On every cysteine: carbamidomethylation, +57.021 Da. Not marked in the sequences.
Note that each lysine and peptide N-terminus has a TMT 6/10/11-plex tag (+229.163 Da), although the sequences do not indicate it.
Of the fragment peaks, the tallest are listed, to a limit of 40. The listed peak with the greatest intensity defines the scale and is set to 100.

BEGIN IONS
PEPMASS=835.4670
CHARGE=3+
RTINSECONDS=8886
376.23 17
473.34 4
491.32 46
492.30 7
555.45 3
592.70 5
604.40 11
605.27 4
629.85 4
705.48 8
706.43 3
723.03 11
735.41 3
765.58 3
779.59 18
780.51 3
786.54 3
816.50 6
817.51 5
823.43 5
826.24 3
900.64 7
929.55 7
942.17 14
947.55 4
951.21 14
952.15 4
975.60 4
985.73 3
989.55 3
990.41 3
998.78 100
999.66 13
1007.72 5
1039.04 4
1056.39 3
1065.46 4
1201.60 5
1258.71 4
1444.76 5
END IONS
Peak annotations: 376.23 y1, 491.32 y2, 604.40 y3, 705.48 y4, 947.55 y6, 975.60 y16^2, 555.45 b3, 1201.60 b10, 1258.71 b11, 629.85 b11^2, 1444.76 b12, 723.03 b12^2, 779.59 b13^2, 900.64 b15^2, 951.21 b16^2, 1007.72 b17^2, 473.34 y2-H2O, 816.50 y5-H2O, 929.55 y6-H2O, 942.17 b16-H2O^2, 998.78 b17-H2O^2, 492.30 y2 M+1, 605.27 y3 M+1, 706.43 y4 M+1
Ranked matches:
* ILVCGGDGTVGWILETIDK, probability 99%
Formula: C107[13C]8H188N24[15N]2O33S | Mass error: +1.2 ppm | Cleavages seen: 9 of 18 | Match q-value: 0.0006 | Source protein: Diacylglycerol kinase alpha (DGKA, P23743) | Position in protein: 429-447 | Neutral mass: 2503.379 Da | Order not fixed by the main ion series: I1-V3, C4-V10, L14-E15

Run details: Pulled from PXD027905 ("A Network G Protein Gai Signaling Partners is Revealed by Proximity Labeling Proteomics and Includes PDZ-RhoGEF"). Sample source (organism): Homo sapiens. The proteins had been digested by trypsin. Tandem mass spectra were obtained on Orbitrap Fusion by means of CID fragmentation. Low-resolution MS/MS; allow 0.5 m/z on fragment masses.